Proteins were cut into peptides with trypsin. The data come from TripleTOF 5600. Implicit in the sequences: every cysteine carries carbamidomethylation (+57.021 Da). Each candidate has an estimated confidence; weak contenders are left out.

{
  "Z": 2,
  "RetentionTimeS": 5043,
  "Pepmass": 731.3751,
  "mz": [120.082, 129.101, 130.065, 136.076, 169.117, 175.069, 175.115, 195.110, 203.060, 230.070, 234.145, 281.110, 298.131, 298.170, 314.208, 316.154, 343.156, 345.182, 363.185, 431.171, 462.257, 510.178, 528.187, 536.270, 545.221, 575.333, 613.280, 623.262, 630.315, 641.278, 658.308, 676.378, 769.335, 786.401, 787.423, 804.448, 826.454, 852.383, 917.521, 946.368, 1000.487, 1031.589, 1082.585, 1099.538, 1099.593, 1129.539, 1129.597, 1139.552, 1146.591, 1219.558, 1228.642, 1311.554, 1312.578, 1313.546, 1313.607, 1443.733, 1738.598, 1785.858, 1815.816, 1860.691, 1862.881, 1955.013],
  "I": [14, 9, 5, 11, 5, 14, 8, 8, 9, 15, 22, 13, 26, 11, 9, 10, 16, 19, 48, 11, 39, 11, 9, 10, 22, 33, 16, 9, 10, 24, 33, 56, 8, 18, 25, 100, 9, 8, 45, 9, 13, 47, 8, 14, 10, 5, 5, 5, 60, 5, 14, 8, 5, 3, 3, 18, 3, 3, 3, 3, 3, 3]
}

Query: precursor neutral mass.
The m/z less the proton mass (1.00728), all multiplied by 2, is 1460.736 Da.

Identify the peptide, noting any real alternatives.
DSLDNIQTLVESK (0.99)

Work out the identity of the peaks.
m/z 234.145: y2
m/z 363.185: y3
m/z 462.257: y4
m/z 575.333: y5
m/z 676.378: y6
m/z 804.448: y7
m/z 917.521: y8
m/z 1031.589: y9
m/z 1146.591: y10
m/z 316.154: b3
m/z 431.171: b4
m/z 545.221: b5
m/z 658.308: b6
m/z 1000.487: b9
m/z 129.101: y1-18
m/z 345.182: y3-18
m/z 787.423: y7-17
m/z 528.187: b5-17
m/z 641.278: b6-17
m/z 769.335: b7-17
m/z 175.069: a2
m/z 314.208: int TLV

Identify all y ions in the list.
y2, y3, y4, y5, y6, y7, y8, y9 and y10.

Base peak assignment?
m/z 804.448, ion y7, the last 7 residues (QTLVESK), charge 1+.

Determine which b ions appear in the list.
b3, b4, b5, b6 and b9.